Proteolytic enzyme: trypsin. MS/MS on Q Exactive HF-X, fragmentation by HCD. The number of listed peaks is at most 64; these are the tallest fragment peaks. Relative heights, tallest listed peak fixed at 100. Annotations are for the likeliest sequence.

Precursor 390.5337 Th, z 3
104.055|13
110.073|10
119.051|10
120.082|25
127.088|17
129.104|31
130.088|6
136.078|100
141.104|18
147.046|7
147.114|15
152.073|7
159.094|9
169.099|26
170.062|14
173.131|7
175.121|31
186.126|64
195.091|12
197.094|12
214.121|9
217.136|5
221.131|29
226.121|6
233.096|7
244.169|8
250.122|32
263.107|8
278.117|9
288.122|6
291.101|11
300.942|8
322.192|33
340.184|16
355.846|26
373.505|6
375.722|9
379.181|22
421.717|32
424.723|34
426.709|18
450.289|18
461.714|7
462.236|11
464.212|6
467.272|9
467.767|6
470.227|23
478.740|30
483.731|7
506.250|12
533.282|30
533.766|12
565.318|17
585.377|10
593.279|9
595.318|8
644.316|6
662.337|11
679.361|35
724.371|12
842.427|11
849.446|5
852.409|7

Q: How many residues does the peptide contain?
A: A total of 9 residues.

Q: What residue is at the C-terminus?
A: Arginine (R).

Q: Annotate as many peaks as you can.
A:
175.121 y1
322.192 y2
450.289 y3
565.318 y4
679.361 y5
340.184 y5^2+
842.427 y6
421.717 y6^2+
478.740 y7^2+
214.121 b2
217.136 y3-NH3^2+
662.337 y5-NH3
470.227 y7-NH3^2+
197.094 b2-NH3
186.126 a2
250.122 int NY-CO
278.117 int NY
120.082 imm F
136.078 imm Y

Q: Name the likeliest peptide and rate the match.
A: NVNYNDKFR (very high)

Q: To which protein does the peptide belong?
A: 2-succinylbenzoate--CoA ligase (menE, A0AB35FVK8, Leuconostoc gelidum), residues 244 to 252; it is shared, with other genes numbering 1.

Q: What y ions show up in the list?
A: y1, y2, y3, y4, y5, y6 and y7.

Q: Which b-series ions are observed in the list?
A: b2.